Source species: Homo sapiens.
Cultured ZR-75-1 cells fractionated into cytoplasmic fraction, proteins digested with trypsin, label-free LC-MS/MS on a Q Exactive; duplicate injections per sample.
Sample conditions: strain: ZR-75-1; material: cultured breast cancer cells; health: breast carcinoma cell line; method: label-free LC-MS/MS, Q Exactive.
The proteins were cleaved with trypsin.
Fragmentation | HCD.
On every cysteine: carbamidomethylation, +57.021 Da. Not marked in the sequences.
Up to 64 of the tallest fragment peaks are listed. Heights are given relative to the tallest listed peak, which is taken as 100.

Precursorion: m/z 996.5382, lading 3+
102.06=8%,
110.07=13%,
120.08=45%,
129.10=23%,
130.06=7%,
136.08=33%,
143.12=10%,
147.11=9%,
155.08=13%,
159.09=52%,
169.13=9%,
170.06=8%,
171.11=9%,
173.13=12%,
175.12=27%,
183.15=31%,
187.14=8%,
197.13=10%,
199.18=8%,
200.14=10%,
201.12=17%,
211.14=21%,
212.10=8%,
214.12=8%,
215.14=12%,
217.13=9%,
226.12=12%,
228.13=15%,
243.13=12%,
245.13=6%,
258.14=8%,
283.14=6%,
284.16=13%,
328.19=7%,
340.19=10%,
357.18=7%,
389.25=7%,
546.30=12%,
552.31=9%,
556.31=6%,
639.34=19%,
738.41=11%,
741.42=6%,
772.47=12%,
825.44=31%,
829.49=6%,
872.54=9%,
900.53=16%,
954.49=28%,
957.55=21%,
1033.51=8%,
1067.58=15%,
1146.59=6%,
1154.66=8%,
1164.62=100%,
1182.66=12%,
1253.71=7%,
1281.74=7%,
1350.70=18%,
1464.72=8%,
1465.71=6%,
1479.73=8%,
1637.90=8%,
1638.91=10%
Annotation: y1 +R at 175.12, y3 +TI at 389.25, y4 +Y at 552.31, y5 +S at 639.34, y6 +V at 738.41, y7 +S at 825.44, y8 +E at 954.49, y9 +L at 1067.58, y10 +P at 1164.62, y11 +W at 1350.70, b4 at 546.30, b6 +LL at 772.47, b7 +G at 829.49, b8 +A at 900.53, b9 +G at 957.55, b11++ +PG at 556.31, b12 +A at 1182.66, b13 +V at 1281.74, b16 +NLE at 1637.90, a8 at 872.54, a12 at 1154.66, int. LG-CO at 143.12, int. GP at 155.08, int. LG at 171.11, int. PL-CO at 183.15, int. TI-CO at 187.14, int. TI-H2O at 197.13, int. NL-CO at 200.14, int. PL at 211.14, int. GPG at 212.10, int. VN at 214.12, int. TI at 215.14, int. AGP at 226.12, int. NL at 228.13, int. LE at 243.13, int. GAGP at 283.14, int. PLE at 340.19, int. NLE at 357.18, imm E at 102.06, imm F at 120.08, imm Y at 136.08, imm W at 159.09, b16 isotope at 1638.91
Putative peptide: FRLELLGAGPGAVNLEWPLESVSYTIR, 99%
PTMs: none
Theoretical neutral mass: 2986.5916 Da
Matched intensity: 79%
Backbone bonds with an ion: 18 of 26
From protein: Sharpin (SHARPIN, Q9H0F6)
Position in protein: 56-82
Organism: Homo sapiens